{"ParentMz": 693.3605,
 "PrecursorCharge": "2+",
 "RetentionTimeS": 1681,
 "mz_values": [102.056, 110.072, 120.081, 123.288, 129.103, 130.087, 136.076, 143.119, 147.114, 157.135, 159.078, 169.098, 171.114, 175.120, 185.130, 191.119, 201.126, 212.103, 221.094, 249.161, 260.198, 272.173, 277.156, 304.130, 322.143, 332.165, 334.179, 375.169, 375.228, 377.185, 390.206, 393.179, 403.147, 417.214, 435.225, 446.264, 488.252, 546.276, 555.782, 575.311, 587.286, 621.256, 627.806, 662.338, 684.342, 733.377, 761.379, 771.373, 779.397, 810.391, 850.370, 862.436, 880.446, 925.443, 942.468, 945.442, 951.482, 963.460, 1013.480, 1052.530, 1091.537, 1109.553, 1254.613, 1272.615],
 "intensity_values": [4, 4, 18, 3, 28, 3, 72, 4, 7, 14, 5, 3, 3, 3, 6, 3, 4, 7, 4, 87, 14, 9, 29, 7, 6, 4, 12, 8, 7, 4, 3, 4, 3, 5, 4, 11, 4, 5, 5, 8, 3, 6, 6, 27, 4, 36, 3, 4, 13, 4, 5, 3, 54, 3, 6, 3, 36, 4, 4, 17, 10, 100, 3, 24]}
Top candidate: IYGTAFASEADLK, probability 90%
Calculated mass: 1384.6874 Da
Precursor error: +13.7 ppm
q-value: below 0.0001
Measured neutral mass: 1384.706 Da
Order not shown by the fragments: none
Labelled peaks: [(102.056, "immonium E"), (120.081, "immonium F"), (129.103, "y1-H2O"), (130.087, "y1-NH3"), (136.076, "immonium Y"), (147.114, "y1"), (159.078, "int(GT)"), (221.094, "int(YG)"), (249.161, "a2"), (260.198, "y2"), (277.156, "b2"), (304.130, "int(YGT-H2O)"), (322.143, "int(YGT)"), (334.179, "b3"), (375.228, "y3"), (377.185, "int(GTAF)"), (393.179, "int(YGTA)"), (403.147, "int(SEAD)"), (417.214, "b4-H2O"), (435.225, "b4"), (446.264, "y4"), (488.252, "b5-H2O"), (546.276, "y11-H2O++"), (575.311, "y5"), (627.806, "y12-H2O++"), (662.338, "y6"), (733.377, "y7"), (862.436, "y8-H2O"), (880.446, "y8"), (951.482, "y9"), (1052.530, "y10"), (1091.537, "y11-H2O"), (1109.553, "y11"), (1254.613, "y12-H2O"), (1272.615, "y12")]

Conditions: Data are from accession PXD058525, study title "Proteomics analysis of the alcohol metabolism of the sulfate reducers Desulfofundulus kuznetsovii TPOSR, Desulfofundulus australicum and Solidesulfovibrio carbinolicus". The sample: material: cells; genotype: wild type; treatment: electron donor: methanol; dose: 20 mM; medium: sulfate basal medium with cobalt and vitamin B12; time: mid-exponential phase. Enzyme: trypsin. Instrument and fragmentation method: Orbitrap Exploris 480, HCD.